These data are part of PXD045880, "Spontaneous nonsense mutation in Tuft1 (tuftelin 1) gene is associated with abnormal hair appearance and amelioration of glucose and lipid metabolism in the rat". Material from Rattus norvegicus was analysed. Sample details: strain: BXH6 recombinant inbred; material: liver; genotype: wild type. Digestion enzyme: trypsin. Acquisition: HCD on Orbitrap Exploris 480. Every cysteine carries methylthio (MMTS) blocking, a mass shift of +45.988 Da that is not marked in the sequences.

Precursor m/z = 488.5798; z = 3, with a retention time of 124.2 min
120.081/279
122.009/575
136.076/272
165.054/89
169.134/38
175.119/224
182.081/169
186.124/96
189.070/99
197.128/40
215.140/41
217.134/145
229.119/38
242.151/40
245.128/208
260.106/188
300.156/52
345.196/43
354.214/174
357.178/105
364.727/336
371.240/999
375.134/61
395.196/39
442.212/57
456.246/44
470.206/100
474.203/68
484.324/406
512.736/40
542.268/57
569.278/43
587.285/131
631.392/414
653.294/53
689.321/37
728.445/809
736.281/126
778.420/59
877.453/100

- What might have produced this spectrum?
  1. MGALDVCPFIPVR, confident

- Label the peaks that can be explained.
  371.240 is y3, 728.445 is y6, 631.392 is y5, 484.324 is y4, 364.727 is y6^2+, 120.081 is F immonium, 175.119 is y1, 245.128 is int(PF), 260.106 is b3, 354.214 is y3-NH3, 217.134 is int(PF-CO), 587.285 is b6, 736.281 is b7, 357.178 is int(GALD), 470.206 is b5-H2O, 189.070 is b2, 186.124 is y3^2+, 300.156 is int(ALD), 569.278 is b6-H2O, 242.151 is int(GAL), 197.128 is int(PV), 169.134 is int(PV-CO), 229.119 is int(LD)

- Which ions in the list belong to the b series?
  b2, b3, b6 and b7.

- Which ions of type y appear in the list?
  y1, y3, y4, y5 and y6.